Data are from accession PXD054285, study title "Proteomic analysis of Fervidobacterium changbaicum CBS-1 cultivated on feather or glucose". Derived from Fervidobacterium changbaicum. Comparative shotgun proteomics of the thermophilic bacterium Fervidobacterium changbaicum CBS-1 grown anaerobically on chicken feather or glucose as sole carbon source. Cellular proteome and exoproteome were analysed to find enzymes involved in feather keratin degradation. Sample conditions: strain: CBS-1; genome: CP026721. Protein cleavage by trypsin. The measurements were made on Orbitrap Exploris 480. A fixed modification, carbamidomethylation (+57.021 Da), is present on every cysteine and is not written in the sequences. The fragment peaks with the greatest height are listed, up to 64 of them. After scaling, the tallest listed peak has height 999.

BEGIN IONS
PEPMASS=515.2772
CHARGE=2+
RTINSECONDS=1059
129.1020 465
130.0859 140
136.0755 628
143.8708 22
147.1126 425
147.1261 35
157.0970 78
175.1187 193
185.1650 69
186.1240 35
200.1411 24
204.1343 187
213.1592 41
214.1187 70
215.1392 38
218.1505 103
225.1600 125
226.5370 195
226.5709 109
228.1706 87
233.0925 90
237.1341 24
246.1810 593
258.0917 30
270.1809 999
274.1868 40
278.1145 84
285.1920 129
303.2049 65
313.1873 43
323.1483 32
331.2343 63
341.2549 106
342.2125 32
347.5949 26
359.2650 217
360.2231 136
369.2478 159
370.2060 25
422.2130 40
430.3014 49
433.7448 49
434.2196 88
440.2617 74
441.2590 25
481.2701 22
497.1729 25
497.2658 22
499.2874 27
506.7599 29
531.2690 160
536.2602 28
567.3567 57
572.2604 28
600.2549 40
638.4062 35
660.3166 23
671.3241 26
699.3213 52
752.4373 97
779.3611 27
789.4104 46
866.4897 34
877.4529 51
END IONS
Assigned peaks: 147.1126 y1, 218.1505 y2, 331.2343 y3, 430.3014 y4, 567.3567 y5, 638.4062 y6, 752.4373 y7, 866.4897 y8, 433.7448 y8++, 278.1145 b2, 600.2549 b5, 699.3213 b6, 129.1020 y1-H2O, 130.0859 y1-NH3, 200.1411 y2-H2O, 572.2604 a5, 671.3241 a6, 506.7599 prec-NH3++, 323.1483 int(NAH), 422.2130 int(NAHV), 136.0755 Y immonium
Assignment: YNNAHVLAK (prob. 99%)
Modifications: none
Mass error: -0.5 ppm
Bond coverage: 8 of 8
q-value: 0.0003
Protein match: Probable glycine dehydrogenase (decarboxylating) subunit 1 (gcvPA, A0ABX5QQR5)
Protein positions: 355-363
Neutral mass: 1028.540 Da
Termini: one end was not made by the enzyme
Order taken from the database: none